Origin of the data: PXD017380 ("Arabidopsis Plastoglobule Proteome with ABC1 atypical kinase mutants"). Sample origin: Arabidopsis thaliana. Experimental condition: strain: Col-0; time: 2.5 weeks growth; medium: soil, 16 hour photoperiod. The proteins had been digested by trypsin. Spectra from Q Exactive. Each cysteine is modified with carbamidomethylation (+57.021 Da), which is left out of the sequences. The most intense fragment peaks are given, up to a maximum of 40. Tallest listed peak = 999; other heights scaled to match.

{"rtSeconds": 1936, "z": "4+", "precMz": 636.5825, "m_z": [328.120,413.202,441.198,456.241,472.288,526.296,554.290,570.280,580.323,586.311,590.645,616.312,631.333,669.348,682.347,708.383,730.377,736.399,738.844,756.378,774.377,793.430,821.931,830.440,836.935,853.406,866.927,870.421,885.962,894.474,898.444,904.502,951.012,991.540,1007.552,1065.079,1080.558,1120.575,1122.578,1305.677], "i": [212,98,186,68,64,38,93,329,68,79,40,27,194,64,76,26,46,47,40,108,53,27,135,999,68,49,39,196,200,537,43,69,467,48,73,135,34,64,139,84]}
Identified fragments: 570.28 y5 | 669.35 y6 +V | 870.42 y8 +NS | 1080.56 y10 +PL | 1305.68 y12 +PQ | 830.44 y15 2+ +PTR | 951.01 y17 2+ +IQ | 1007.55 y18 2+ +I | 1065.08 y19 2+ +D | 1122.58 y20 2+ +D | 756.38 b7 | 894.47 b16 2+ | 853.41 y8-NH3 | 821.93 y15-NH3 2+ | 885.96 b16-NH3 2+ | 441.20 internal PDDI | 580.32 internal PTRPQ | 682.35 internal PDDIIQ
Likeliest peptide: TTPDDIIQPTRPQPLNSVNSGHR (99%)
Elemental formula: C107H175N35O37
Theoretical neutral mass: 2542.2888 Da
Precursor error: +4.7 ppm
Bond coverage: 12 of 22
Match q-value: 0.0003
Measured neutral mass: 2542.301 Da